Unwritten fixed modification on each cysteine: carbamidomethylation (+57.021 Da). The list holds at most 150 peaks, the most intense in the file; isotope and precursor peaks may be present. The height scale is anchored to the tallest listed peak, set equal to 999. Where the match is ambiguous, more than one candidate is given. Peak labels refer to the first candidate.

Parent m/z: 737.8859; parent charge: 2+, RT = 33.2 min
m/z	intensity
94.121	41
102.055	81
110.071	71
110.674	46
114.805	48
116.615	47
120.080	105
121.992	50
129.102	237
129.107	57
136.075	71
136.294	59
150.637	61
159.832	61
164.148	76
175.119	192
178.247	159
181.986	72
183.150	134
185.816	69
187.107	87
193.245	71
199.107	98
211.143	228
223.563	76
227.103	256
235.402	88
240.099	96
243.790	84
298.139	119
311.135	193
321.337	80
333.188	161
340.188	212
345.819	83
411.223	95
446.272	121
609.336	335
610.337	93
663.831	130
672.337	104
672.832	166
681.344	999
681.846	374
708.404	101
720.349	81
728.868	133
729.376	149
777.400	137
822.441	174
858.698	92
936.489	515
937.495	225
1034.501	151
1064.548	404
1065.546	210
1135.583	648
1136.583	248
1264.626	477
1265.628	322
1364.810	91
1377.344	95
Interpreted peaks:
* 175.119 = y(1)
* 333.188 = y(3)
* 446.272 = y(4)
* 609.336 = y(5)
* 708.404 = y(6)
* 822.441 = y(7)
* 936.489 = y(8)
* 1064.548 = y(9)
* 1135.583 = y(10)
* 1264.626 = y(11)
* 681.344 = y(12)++
* 211.143 = b(2)
* 340.188 = b(3)
* 411.223 = b(4)
* 672.337 = y(12)-H2O++
* 672.832 = y(12)-NH3++
* 183.150 = a(2)
* 729.376 = precursor-NH3++
* 199.107 = internal PE-CO
* 227.103 = internal PE
* 298.139 = internal PEA
* 102.055 = imm. E
* 136.075 = imm. Y
* 610.337 = y(5) iso1
* 681.846 = y(12)++ iso1
* 937.495 = y(8) iso1
* 1065.546 = y(9) iso1
* 1136.583 = y(10) iso1
* 1265.628 = y(11) iso1
Top hit: LPEAQNNVYLSAR
ID confidence: secure, 99%
Other contenders: -
Mods: none
Monoisotopic mass: 1473.7576 Da
Mass error: -0.2 ppm
Intensity explained: 71%
Bonds covered: 11 of 12
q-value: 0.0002
Species: Prevotella intermedia
Measured neutral mass: 1473.757 Da
Cleavage: one end was not made by the enzyme
Order taken from the database: S11-A12

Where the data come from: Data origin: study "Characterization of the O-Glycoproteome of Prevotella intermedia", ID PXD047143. The sample was obtained from Prevotella intermedia ATCC 25611 = DSM 20706. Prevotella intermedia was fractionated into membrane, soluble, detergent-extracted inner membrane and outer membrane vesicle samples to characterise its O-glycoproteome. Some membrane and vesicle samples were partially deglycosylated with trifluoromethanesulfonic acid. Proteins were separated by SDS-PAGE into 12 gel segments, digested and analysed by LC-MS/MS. Peptides were generated by digestion with trypsin. MS/MS acquired on Orbitrap Fusion Lumos.